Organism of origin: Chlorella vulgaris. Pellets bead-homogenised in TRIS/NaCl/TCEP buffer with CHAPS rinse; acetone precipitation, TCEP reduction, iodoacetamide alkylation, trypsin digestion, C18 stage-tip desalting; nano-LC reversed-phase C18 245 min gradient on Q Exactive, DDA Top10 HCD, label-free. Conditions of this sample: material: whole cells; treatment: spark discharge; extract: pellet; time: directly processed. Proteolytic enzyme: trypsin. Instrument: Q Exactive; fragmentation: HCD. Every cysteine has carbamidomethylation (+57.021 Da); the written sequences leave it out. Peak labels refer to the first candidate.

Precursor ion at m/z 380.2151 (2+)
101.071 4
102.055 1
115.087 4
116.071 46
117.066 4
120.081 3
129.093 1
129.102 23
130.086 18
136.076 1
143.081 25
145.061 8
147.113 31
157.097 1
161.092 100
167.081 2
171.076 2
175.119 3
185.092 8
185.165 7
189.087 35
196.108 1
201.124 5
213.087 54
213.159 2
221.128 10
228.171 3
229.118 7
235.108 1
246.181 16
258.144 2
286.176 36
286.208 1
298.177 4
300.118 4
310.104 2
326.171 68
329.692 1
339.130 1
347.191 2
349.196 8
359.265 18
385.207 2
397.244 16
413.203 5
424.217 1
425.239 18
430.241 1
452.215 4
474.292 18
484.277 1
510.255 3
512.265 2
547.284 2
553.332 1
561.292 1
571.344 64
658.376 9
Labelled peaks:
147.113  y1 +K
246.181  y2 +V
359.265  y3 +L
474.292  y4 +D
571.344  y5 +P
286.176  y5 2+
658.376  y6 +S
329.692  y6 2+
189.087  b2 +TS
129.102  y1-H2O
130.086  y1-NH3
228.171  y2-H2O
553.332  y5-H2O
171.076  b2-H2O
161.092  a2
258.144  a3
157.097  internal-SP-CO
167.081  internal-SP-H2O
185.092  internal-SP
185.165  internal-LV-CO
201.124  internal-DL-CO
213.087  internal-PD
213.159  internal-LV
229.118  internal-DL
300.118  internal-SPD
326.171  internal-PDL
413.203  internal-SPDL
425.239  internal-PDLV
Peptide call: TSPDLVK
Estimated probability: 0.99
Calculated monoisotopic mass: 758.4174 Da; Precursor mass error: -2.3 ppm; Cleavages seen: 6 of 6; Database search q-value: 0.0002; Species: Chlorella vulgaris; Precursor neutral mass: 758.416 Da